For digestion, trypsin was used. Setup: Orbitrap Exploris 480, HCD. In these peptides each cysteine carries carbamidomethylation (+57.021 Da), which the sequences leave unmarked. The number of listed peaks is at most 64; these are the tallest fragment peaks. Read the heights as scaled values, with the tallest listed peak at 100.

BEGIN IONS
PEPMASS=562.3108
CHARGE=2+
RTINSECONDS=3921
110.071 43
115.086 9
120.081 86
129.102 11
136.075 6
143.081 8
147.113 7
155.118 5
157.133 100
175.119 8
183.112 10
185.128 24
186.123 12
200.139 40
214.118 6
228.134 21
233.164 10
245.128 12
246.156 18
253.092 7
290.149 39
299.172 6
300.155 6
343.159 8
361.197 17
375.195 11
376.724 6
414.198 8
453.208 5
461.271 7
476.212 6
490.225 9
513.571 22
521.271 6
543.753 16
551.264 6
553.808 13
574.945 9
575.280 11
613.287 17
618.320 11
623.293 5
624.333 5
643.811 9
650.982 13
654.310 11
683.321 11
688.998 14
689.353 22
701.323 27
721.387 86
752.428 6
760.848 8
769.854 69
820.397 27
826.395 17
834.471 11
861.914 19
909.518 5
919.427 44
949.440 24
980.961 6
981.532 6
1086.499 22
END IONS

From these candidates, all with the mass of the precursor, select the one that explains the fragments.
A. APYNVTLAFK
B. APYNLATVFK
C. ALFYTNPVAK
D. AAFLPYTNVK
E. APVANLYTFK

D, sequence AAFLPYTNVK.

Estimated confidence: 0.99
Peak annotations:
ion	m/z
a2	115.086
imm. F	120.081
y1-18	129.102
imm. Y	136.075
b2	143.081
y1	147.113
b3	290.149
y6(2+)	361.197
y4	461.271
internal PYTN	476.212
internal PYTNV	575.280
y5	624.333
y6	721.387
y7	834.471
y8	981.532
Likely co-fragmented peptide: ALNLDAIHDTVHEMAKDEAR, 4+, precursor 563.03. Ions: y1 175.119, b2 185.128, y2 246.156, b3 299.172, y4 490.225, y5 618.320, y6 689.353, y7 820.397, y8 949.440, y9 1086.499